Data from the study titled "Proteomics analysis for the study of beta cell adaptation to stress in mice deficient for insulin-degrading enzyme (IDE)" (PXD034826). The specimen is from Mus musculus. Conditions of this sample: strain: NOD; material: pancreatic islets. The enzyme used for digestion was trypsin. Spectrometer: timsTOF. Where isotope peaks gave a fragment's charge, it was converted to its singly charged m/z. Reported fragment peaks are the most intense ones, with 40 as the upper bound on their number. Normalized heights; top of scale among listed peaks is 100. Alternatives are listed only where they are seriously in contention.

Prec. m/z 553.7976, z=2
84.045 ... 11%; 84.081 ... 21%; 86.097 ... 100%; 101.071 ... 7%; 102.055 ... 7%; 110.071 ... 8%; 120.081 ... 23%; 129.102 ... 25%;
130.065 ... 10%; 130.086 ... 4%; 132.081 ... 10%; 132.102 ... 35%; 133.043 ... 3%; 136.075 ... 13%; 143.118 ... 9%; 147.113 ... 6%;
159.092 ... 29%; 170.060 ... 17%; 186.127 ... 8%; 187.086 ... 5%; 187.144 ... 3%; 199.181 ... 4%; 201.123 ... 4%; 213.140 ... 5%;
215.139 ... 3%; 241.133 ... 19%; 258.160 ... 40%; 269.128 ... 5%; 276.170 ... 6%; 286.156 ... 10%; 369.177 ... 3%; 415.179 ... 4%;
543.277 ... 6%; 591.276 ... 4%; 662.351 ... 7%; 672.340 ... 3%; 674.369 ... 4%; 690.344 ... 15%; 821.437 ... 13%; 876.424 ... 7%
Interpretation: WVFKEEGVL
Posterior probability: 0.98
Other candidates: -
Calculated monoisotopic mass: 1105.5808 Da; Mass error: -0.1 ppm; Bond coverage: 4 of 8; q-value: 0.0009; Protein: Dolichyl-diphosphooligosaccharide--protein glycosyltransferase 48 kDa subunit (Ddost, O54734); Location: 283-291; Species: Mus musculus; Residues whose order the peaks leave open: W1-V2, K4-G7
Peak labels:
86.10 imm(L/I)
258.16 a2
132.10 y1
159.09 imm(W)
120.08 imm(F)
84.08 imm(K-NH3)
821.44 y7
84.05 imm(E-H2O)
286.16 b2
876.42 b7
102.06 imm(E)
276.17 int. FK
415.18 int. EEGV
674.37 y6
672.34 b5-H2O